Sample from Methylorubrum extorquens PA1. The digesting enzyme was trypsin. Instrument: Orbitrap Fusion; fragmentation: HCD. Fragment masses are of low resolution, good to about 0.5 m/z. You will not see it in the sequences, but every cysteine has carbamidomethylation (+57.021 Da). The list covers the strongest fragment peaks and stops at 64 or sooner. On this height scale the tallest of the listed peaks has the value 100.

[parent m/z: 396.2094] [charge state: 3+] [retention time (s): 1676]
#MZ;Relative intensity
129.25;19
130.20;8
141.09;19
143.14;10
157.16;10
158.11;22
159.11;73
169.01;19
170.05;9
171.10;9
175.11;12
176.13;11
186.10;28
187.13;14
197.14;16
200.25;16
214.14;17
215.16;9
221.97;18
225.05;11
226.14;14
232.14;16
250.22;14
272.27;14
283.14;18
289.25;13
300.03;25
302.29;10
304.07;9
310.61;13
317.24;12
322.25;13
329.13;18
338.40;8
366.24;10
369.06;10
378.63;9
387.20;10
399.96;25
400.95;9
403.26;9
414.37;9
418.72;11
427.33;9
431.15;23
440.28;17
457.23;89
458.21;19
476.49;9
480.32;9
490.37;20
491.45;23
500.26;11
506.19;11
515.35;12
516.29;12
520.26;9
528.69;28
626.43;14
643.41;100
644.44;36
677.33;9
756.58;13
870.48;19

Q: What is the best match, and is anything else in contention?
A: MGQNIWGRPK
Conf.: very high
Alternatives: none found

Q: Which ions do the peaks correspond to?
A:
* 643.41 = y5
* 457.23 = y4
* 159.11 = immonium W
* 644.44 = y5 13C
* 431.15 = b4
* 870.48 = y7
* 458.21 = y4 13C
* 440.28 = y4-NH3
* 226.14 = y2-H2O
* 322.25 = y5++
* 500.26 = y8++
* 378.63 = y6++

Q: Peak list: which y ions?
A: y4, y5, y6, y7 and y8.

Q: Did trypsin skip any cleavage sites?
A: Missed cleavages: none.

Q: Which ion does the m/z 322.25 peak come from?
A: The peak at m/z 322.25 is assigned to y5++, which represents the last 5 residues (WGRPK), charge 2+.

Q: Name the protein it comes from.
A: Small ribosomal subunit protein uS4 (rpsD, A9W966), residues 15 to 24.